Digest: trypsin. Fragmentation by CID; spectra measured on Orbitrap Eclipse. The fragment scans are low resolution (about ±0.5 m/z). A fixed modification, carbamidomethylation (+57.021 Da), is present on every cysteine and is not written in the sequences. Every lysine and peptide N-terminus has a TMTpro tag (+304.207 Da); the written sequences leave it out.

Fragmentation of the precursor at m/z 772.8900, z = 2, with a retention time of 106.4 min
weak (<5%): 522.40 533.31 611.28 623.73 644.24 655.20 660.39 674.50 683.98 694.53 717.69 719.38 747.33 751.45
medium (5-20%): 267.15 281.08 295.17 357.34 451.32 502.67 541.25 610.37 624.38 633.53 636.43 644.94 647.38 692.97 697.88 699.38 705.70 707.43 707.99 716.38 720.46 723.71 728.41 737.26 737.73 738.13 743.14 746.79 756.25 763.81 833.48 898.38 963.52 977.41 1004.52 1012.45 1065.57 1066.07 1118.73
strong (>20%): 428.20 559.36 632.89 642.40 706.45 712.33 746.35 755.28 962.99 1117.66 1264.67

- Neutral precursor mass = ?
  1543.765 Da, the result of (m/z minus 1.00728) times 2.

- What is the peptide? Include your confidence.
  DINWGNIFFD
Confidence in the match: confident, 99%

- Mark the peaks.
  {"b7": 1117.66, "b8": 1264.67, "y3": 428.20, "y6": 712.33, "b6": 1004.52, "b4": 833.48, "b7 iso1": 1118.73, "b3": 647.38, "y7": 898.38, "y2": 281.08, "y8": 1012.45, "y4": 541.25, "y5": 655.20, "b2": 533.31}

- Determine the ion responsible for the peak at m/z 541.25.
  It is y4 at m/z 541.25: the last 4 residues (IFFD), charge 1+.

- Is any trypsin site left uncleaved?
  Count: 0.